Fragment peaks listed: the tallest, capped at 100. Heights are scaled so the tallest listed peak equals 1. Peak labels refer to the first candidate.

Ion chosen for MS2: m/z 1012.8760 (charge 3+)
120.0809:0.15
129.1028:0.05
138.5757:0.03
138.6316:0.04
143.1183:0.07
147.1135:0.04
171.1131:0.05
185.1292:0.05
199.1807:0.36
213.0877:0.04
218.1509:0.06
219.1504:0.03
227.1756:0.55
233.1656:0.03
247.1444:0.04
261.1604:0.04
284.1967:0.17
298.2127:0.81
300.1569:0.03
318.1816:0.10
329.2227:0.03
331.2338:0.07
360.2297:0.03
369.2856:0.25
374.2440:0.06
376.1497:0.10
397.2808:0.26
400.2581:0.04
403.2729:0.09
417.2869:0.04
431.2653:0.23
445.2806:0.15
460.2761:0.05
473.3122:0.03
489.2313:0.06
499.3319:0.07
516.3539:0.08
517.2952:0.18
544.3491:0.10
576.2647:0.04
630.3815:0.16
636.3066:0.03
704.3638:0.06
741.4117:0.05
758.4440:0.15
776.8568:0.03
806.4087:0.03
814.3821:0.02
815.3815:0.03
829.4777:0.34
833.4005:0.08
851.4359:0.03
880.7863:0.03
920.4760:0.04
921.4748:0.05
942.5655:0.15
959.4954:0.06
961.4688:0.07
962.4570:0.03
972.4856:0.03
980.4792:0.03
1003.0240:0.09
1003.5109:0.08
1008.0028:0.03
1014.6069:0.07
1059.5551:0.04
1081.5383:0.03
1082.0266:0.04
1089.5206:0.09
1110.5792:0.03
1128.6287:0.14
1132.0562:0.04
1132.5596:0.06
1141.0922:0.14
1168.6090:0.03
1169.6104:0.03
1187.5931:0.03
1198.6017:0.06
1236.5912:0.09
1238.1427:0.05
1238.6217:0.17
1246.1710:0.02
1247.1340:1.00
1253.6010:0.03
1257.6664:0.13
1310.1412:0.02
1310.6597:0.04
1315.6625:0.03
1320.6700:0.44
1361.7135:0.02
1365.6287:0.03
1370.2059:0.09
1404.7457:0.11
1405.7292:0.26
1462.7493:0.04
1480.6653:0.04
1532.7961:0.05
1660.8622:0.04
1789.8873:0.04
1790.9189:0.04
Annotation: y1 at 147.11 | y2 at 218.15 | y3 at 331.23 | y4 at 460.28 | y5 at 517.30 | y6 at 630.38 | y7 at 758.44 | y8 at 829.48 | y9 at 942.57 | y11 at 1128.63 | y12 at 1257.67 | y13 at 1404.75 | y14 at 1532.80 | y15 at 1660.86 | y16 at 1789.89 | y17(2+) at 959.50 | y18(2+) at 1003.02 | y19(2+) at 1059.56 | y20(2+) at 1141.09 | y21(2+) at 1198.60 | y22(2+) at 1247.13 | y23(2+) at 1320.67 | y24(2+) at 1370.21 | y25(2+) at 1405.73 | b2 at 227.18 | b3 at 298.21 | b4 at 397.28 | b5 at 544.35 | y1-18 at 129.10 | y7-17 at 741.41 | y20-17(2+) at 1132.56 | y22-18(2+) at 1238.14 | y22-17(2+) at 1238.62 | b17-18(2+) at 1003.51 | a2 at 199.18 | a4 at 369.29 | a5 at 516.35 | int AV-28 at 143.12 | int AV at 171.11 | int LA at 185.13 | int PD at 213.09 | int VF-28 at 219.15 | int VF at 247.14 | int LAV at 284.20 | int DAL at 300.16 | int AVF at 318.18 | int PDY at 376.15 | int LAVF at 431.27 | int PDYL at 489.23 | int PDYLS at 576.26 | int PDYLSK at 704.36 | immonium F at 120.08
Top candidate: ILAVFPDYLSKEQQFEDALAQLGELAK, 0.99
Intensity explained: 80%
Bond coverage: 24 of 26
Protein's organism: Cellulophaga lytica
Neutral mass: 3035.606 Da
Residues whose order the peaks leave open: D17-A18

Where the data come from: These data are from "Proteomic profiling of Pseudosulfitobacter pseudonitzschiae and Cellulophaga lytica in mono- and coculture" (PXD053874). Species listed for the study: Cellulophaga lytica and Pseudosulfitobacter pseudonitzschiae. Sample conditions: material: cells from agar colonies; medium: RMAR agar (1.2% agar). Enzyme used for proteolysis: trypsin. Setup: Orbitrap Exploris 480, HCD.